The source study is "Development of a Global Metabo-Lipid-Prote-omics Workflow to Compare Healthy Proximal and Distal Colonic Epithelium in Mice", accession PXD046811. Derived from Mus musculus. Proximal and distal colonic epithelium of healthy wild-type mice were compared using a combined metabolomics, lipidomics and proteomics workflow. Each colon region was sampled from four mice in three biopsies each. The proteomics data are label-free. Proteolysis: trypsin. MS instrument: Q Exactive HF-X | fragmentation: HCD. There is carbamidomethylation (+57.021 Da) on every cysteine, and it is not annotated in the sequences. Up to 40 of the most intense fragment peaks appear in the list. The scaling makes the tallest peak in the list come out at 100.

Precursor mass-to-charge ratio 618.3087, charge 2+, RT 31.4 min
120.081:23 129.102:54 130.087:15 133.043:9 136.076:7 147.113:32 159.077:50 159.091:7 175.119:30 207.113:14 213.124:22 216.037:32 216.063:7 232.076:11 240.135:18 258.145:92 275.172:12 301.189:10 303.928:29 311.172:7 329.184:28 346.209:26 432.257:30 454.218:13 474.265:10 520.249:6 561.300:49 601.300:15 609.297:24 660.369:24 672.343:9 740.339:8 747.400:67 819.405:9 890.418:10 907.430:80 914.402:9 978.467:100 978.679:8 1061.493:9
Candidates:
  TGVACSVSQAQK [confident, 99%]
Mods: only the fixed ones | Calculated mass: 1234.5976 Da | Precursor error: +4.3 ppm | Matched intensity: 72% | Bond coverage: 10 of 11 | Precursor neutral mass: 1234.603 Da | Residues the ladder does not order: T1-G2
Annotation:
m/z 129.102: y1-H2O
m/z 130.087: y1-NH3
m/z 133.043: imm C(cam)
m/z 147.113: y1
m/z 159.077: b2
m/z 232.076: internal-AC
m/z 240.135: b3-H2O
m/z 258.145: b3
m/z 275.172: y2
m/z 301.189: a4
m/z 311.172: b4-H2O
m/z 329.184: b4
m/z 346.209: y3
m/z 454.218: y8 2+
m/z 474.265: y4
m/z 561.300: y5
m/z 609.297: precursor-H2O 2+
m/z 660.369: y6
m/z 747.400: y7
m/z 907.430: y8
m/z 978.467: y9